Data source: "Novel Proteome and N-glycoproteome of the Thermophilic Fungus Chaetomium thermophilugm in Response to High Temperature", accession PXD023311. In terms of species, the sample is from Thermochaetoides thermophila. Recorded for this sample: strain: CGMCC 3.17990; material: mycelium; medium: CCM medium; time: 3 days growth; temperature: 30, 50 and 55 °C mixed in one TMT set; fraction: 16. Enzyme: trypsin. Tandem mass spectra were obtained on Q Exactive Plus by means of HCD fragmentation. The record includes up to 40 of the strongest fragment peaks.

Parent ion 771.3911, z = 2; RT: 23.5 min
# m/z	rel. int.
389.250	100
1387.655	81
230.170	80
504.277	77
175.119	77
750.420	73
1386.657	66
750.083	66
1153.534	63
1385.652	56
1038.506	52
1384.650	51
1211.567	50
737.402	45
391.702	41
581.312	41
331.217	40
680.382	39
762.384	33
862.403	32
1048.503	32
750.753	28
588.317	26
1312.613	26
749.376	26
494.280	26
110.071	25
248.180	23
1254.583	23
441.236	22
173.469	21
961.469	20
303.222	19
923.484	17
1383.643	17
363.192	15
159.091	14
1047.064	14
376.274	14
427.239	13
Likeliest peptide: [TMT6plex]-TYSVGWDDTLR (very high)
Elemental formula: C66[13C]4H105N16[15N]O22 | Calculated monoisotopic mass: 1540.7725 Da | Precursor mass error: -3.1 ppm | Share of listed intensity explained: 56% | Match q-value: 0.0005
Labelled peaks:
  159.09 immonium W
  175.12 y1
  230.17 tag ion
  303.22 a1
  331.22 b1
  389.25 y3
  494.28 b2
  504.28 y4
  581.31 b3
  680.38 b4
  737.40 b5
  762.38 p-H2O²⁺
  862.40 y7
  923.48 b6
  961.47 y8
  1038.51 b7
  1048.50 y9
  1153.53 b8
  1211.57 y10
  1254.58 b9